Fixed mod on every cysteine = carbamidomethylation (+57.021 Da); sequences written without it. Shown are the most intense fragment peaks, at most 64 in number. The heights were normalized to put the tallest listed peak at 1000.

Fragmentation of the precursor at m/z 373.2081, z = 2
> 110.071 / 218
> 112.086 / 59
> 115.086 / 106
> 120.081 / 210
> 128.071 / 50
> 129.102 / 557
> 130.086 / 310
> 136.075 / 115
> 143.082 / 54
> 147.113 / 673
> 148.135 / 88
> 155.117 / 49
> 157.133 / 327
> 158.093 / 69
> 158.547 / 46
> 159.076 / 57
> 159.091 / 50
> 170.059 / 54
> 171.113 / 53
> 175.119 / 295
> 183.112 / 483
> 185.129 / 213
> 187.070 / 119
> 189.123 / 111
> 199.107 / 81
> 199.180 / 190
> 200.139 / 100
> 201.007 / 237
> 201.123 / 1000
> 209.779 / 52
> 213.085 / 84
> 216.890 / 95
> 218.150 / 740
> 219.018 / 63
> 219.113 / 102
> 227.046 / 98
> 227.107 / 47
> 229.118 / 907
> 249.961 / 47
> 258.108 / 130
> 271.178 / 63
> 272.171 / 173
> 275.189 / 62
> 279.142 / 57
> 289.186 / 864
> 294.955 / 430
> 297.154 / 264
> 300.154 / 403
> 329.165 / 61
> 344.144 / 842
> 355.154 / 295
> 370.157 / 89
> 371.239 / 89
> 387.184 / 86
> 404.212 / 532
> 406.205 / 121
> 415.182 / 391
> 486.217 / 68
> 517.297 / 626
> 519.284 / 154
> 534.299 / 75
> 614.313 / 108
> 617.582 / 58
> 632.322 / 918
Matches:
- LDLDAAK - 0.98
Calculated mass: 744.4018 Da | Matched intensity: 63% | Backbone bonds with an ion: 6 of 6
Peak identities: 115.09 int. AA-CO, 129.10 y1-H2O, 130.09 y1-NH3, 143.08 int. AA, 147.11 y1, 159.08 int. DA-CO, 187.07 int. DA, 200.14 y2-H2O, 201.12 a2, 218.15 y2, 229.12 b2, 258.11 int. DAA, 271.18 y3-H2O, 289.19 y3, 300.15 int. LDA, 344.14 int. DLD, 387.18 y4-NH3, 404.21 y4, 415.18 int. DLDA, 517.30 y5, 614.31 y6-H2O, 632.32 y6

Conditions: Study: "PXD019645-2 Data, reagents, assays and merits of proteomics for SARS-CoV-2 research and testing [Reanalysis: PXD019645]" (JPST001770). Proteins were cut into peptides with trypsin. The data come from Orbitrap Fusion Lumos.